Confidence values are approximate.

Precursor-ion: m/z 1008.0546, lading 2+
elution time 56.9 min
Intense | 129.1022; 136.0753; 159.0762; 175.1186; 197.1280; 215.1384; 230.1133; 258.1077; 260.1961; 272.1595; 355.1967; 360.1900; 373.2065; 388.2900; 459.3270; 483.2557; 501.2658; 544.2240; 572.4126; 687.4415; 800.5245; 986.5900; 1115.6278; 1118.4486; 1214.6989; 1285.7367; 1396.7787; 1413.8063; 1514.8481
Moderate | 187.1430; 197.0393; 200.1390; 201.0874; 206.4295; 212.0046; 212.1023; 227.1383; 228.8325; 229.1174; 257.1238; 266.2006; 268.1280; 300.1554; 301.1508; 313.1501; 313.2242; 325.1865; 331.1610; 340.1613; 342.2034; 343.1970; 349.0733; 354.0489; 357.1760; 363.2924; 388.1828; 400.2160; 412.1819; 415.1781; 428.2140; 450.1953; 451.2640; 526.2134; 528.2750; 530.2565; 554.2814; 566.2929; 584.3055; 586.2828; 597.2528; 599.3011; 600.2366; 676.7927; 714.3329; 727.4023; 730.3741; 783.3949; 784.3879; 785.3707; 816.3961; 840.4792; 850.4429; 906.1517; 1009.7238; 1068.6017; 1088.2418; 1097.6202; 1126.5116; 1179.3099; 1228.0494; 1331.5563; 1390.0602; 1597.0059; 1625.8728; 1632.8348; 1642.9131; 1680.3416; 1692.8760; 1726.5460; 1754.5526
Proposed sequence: SALTQTQAVEGEIDLAKLK, firm
Precursor mass error: +0.0 ppm
Cleavages seen: 15 of 18
Protein match: DNA replication licensing factor MCM5 (MCM5, P33992)
Residues: 542-560
Measured neutral mass: 2014.095 Da
Stretches of unproven order: S1-A2, G11-E12, L18-K19
Fragment assignments: {"y2 +LK": 260.1961, "y3 +K": 388.2900, "y4 +A": 459.3270, "y5 +L": 572.4126, "y6 +D": 687.4415, "y7 +I": 800.5245, "y9 +GE": 986.5900, "y10 +E": 1115.6278, "y11 +V": 1214.6989, "y12 +A": 1285.7367, "y13 +Q": 1413.8063, "y14 +T": 1514.8481, "y15 +Q": 1642.9131, "b2 +SA": 159.0762, "b3 +L": 272.1595, "b4 +T": 373.2065, "b5 +Q": 501.2658, "b7 +TQ": 730.3741, "y1-H2O": 129.1022, "y10-H2O": 1097.6202, "y13-NH3": 1396.7787, "y15-NH3": 1625.8728, "b4-H2O": 355.1967, "b5-H2O": 483.2557, "b6-H2O": 584.3055, "b8-H2O": 783.3949, "b8-NH3": 784.3879, "internal LT-CO": 187.1430, "internal LT-H2O": 197.1280, "internal AK": 200.1390, "internal TQ-H2O": 212.1023, "internal LT": 215.1384, "internal VE": 229.1174, "internal TQ": 230.1133, "internal AVE": 300.1554, "internal TQA": 301.1508, "internal TQT-H2O": 313.1501, "internal LAK": 313.2242, "internal LTQ-H2O": 325.1865, "internal TQT": 331.1610, "internal IDL": 342.2034, "internal LTQ": 343.1970, "internal AVEG": 357.1760, "internal TQAV": 400.2160, "internal QAVE": 428.2140}

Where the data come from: The material is from Homo sapiens. Sample details: clinical group: histologically normal; time: fetal; material: ovary; extract: basic reversed-phase peptide fractionation; method: basic reversed-phase fractionation, LTQ Orbitrap Elite; fraction: 06. Fragmentation technique: HCD.